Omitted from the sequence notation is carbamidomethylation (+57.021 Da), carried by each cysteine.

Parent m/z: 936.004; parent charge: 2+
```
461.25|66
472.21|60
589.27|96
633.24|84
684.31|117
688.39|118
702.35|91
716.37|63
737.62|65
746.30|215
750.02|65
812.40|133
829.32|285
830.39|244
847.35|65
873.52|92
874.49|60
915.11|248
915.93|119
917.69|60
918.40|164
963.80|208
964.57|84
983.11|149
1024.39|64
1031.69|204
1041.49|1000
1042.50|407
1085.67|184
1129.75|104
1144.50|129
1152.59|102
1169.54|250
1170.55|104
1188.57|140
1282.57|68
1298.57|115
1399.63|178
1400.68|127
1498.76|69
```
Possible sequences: {"TTAVVTEQPAGQVQLNSK": "probable, 90%"}
Modifications: none
Formula: C79H135N23O29
Calculated mass: 1869.9796 Da
Share of listed intensity explained: 59%
Backbone bonds with an ion: 9 of 17
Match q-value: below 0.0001
Annotated peaks: [(461.25, "y4"), (472.21, "b5"), (589.27, "y5"), (684.31, "b7-H2O"), (688.39, "y6"), (702.35, "b7"), (750.02, "y14²⁺"), (812.40, "b8-H2O"), (830.39, "b8"), (873.52, "y8"), (874.49, "y8 isotope"), (1024.39, "y10-NH3"), (1041.49, "y10"), (1042.50, "y10 isotope"), (1152.59, "y11-NH3"), (1169.54, "y11"), (1170.55, "y11 isotope"), (1282.57, "b13"), (1298.57, "y12"), (1399.63, "y13"), (1400.68, "y13 isotope"), (1498.76, "y14")]

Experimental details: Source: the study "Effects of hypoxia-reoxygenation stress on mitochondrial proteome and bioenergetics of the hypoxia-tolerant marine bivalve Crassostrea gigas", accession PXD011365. The sample derives from Magallana gigas. Experimental condition: material: gill mitochondria; extract: phosphoprotein-enriched mitochondrial proteins. Cleaved with trypsin. Fragment m/z values are accurate only to about 0.5.